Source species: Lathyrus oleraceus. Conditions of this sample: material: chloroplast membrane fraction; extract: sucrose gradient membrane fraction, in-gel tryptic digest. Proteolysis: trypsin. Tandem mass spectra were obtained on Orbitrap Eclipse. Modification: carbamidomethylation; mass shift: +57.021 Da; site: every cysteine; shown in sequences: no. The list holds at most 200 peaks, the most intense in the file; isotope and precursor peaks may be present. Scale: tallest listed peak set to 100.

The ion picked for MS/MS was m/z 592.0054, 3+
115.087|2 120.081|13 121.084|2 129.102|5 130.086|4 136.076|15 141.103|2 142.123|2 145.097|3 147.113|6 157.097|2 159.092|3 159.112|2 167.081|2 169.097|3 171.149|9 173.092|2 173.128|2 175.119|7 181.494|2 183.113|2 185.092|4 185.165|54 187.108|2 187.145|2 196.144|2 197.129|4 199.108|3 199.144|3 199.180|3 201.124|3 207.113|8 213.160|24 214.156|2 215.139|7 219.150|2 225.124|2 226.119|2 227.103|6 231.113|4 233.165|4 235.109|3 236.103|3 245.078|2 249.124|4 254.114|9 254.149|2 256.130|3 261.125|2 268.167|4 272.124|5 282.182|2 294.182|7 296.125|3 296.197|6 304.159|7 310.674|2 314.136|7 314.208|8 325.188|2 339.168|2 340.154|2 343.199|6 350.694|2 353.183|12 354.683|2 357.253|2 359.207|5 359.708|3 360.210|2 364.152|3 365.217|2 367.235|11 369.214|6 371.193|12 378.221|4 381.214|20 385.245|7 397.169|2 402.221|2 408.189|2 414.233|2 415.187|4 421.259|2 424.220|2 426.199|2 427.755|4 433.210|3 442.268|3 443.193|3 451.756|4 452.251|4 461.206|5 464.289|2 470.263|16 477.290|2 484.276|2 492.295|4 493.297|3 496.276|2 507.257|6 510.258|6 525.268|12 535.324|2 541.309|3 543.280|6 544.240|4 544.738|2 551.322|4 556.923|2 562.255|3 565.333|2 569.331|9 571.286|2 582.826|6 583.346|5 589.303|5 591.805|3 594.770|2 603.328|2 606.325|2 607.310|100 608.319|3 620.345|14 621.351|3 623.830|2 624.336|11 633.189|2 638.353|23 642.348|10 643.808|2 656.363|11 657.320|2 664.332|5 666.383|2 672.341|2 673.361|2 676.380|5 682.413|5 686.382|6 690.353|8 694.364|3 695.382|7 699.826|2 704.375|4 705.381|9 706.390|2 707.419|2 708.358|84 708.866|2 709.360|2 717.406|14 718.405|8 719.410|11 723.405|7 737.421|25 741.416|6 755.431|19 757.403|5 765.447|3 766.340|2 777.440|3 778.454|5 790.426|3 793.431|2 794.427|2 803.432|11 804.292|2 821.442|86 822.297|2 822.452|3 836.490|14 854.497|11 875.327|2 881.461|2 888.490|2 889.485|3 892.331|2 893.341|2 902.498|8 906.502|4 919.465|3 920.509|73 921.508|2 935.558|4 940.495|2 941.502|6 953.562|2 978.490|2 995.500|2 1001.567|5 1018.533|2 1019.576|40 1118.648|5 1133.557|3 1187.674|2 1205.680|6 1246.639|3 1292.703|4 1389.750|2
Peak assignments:
ion	m/z
y1	147.11
y2	294.18
y3	381.21
y4	510.26
y5	607.31
y5^2	304.16
y6	708.36
y6^2	354.68
y7	821.44
y8	920.51
y9	1019.58
y10	1118.65
y11	1205.68
y12	1292.70
y13^2	695.38
b2	213.16
b3	314.21
b4	385.25
b6	569.33
b7	656.36
b8	755.43
b9	854.50
b10	953.56
y1-H2O	129.10
y1-NH3	130.09
y5-H2O	589.30
y6-H2O	690.35
y7-H2O	803.43
y7-H2O^2	402.22
y8-H2O	902.50
y8-H2O^2	451.76
y9-H2O	1001.57
y11-H2O	1187.67
y13-H2O^2	686.38
b3-H2O	296.20
b4-H2O	367.24
b5-H2O	464.29
b6-H2O	551.32
b7-H2O	638.35
b8-H2O	737.42
b9-H2O	836.49
b10-H2O	935.56
a2	185.17
a4	357.25
int. AP-CO	141.10
int. TA-CO	145.10
int. PS-CO	157.10
int. SV-CO	159.11
int. PS-H2O	167.08
int. AP	169.10
int. VV-CO	171.15
int. TA	173.09
int. VT-CO	173.13
int. VT-H2O	183.11
int. PS	185.09
int. SV	187.11
int. LT-CO	187.15
int. LT-H2O	197.13
int. TP	199.11
int. VV	199.14
int. VT	201.12
int. SF-CO	207.11
int. LT	215.14
int. PE	227.10
int. SF	235.11
int. PSS-H2O	254.11
int. APS	256.13
int. PSS	272.12
int. PES-H2O	296.13
int. PES	314.14
int. ESF	364.15
int. VTAP	369.21
int. PSSV	371.19
int. TPES	415.19
int. PESF	461.21
int. PSSVV	470.26
imm. F	120.08
imm. F iso1	121.08
y5 iso1	608.32
y6 iso1	709.36
y7 iso1	822.45
y8 iso1	921.51
Proposed sequence: IVTAPSSVVVLTPESFK
ID confidence: 99%
Modifications: none | Explained intensity: 68% | Cleavages seen: 15 of 16 | Protein: protein disulfide-isomerase (KIW84_064444, A0A9D4WBQ9) | Organism: Pisum sativum